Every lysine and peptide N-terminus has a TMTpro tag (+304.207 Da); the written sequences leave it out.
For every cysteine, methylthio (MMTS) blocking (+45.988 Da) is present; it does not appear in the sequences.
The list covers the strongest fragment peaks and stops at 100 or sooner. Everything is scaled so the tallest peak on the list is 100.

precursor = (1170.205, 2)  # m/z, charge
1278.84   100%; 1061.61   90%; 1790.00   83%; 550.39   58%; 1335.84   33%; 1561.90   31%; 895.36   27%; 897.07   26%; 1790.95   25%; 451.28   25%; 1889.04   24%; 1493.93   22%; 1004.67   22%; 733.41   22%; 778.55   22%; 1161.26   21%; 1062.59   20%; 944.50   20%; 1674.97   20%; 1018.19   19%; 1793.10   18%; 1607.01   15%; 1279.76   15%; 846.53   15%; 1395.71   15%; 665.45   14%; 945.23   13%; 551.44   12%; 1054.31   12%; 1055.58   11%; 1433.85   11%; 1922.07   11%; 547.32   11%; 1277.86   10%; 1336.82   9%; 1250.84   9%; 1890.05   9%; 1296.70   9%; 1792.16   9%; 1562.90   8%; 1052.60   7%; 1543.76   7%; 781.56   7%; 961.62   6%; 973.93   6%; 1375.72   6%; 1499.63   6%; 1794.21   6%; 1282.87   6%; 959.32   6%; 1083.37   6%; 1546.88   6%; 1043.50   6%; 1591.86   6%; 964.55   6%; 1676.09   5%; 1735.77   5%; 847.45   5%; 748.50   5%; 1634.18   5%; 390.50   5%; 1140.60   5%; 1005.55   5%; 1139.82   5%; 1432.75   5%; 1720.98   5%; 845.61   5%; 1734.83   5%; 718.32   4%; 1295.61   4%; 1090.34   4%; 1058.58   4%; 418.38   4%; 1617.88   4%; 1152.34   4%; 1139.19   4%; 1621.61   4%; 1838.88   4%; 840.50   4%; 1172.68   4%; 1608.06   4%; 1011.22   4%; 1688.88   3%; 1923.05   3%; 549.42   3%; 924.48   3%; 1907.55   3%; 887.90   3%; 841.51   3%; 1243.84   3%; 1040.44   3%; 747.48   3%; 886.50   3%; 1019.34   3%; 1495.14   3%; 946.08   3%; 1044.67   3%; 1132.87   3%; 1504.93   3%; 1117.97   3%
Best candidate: LEGELKGPELDVK
Estimated probability: 99%
Mods: only the fixed ones
Formula: C87[13C]21H182N18[15N]6O31
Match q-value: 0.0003
Source protein: Neuroblast differentiation-associated protein AHNAK (AHNAK, Q09666)
Residues: 2337-2349
Precursor neutral mass: 2338.395 Da
Stretches of unproven order: G3-E4
Fragment assignments: 418.38 = b1, 451.28 = y1, 547.32 = b2, 550.39 = y2, 551.44 = y2 isotope, 665.45 = y3, 733.41 = b4, 747.48 = y8^2+, 778.55 = y4, 846.53 = b5, 847.45 = b5 isotope, 897.07 = y11^2+, 945.23 = b12^2+, 961.62 = y12^2+, 1004.67 = y6, 1005.55 = y6 isotope, 1061.61 = y7, 1062.59 = y7 isotope, 1161.26 = precursor-18^2+, 1250.84 = a6, 1278.84 = b6, 1279.76 = b6 isotope, 1335.84 = b7, 1336.82 = b7 isotope, 1432.75 = b8, 1493.93 = y8, 1561.90 = b9, 1562.90 = b9 isotope, 1607.01 = y9, 1608.06 = y9 isotope, 1674.97 = b10, 1676.09 = b10 isotope, 1790.00 = b11, 1790.95 = b11 isotope, 1793.10 = y11, 1794.21 = y11 isotope, 1889.04 = b12, 1890.05 = b12 isotope, 1922.07 = y12, 1923.05 = y12 isotope

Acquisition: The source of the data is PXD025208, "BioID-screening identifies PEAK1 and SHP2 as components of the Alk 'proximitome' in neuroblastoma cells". organism=Homo sapiens. Recorded for this sample: strain: neuroblastoma cell line expressing inducible ALK-BirA*; material: cells; extract: streptavidin pull-down of biotinylated proteins. Digestion protease: trypsin. The measurements used Orbitrap Fusion Lumos as the mass spectrometer and CID for fragmentation. Fragment masses are of low resolution, good to about 0.5 m/z.